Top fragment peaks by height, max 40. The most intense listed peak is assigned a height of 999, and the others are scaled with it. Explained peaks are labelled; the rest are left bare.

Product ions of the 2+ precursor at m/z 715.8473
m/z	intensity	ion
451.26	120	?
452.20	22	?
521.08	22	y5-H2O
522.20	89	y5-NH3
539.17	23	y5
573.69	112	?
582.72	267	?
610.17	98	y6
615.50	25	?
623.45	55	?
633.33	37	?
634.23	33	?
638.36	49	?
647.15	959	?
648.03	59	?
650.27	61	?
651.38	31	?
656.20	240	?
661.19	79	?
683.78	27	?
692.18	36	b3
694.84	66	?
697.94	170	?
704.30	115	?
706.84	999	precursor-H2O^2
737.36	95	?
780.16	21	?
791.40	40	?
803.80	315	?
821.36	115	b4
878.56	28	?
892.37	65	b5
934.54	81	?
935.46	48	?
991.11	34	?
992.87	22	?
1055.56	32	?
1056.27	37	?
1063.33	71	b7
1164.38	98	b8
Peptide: [+304.2071]-SNWEAGNTFT
Reliability: 99%
Modified residues: a TMTpro tag on the N-terminus; Formula: C57[13C]7H92N14[15N]2O21; Calculated monoisotopic mass: 1429.6798 Da; Intensity explained: 33%; Bond coverage: 5 of 9; Specificity: one end was not made by the enzyme

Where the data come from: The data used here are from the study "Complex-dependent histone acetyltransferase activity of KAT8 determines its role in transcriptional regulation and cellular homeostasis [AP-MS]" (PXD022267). The sample derives from Homo sapiens. Experimental condition: strain: THP-1; material: cells, anti-FLAG immunoprecipitate; treatment: anti-FLAG pull-down; mixed bait: parental, FLAG-KANSL2, FLAG-KANSL3, FLAG-KAT8. enzyme=trypsin. How were the spectra acquired? On Orbitrap Fusion Lumos, using CID. Low-resolution MS/MS; allow 0.5 m/z on fragment masses.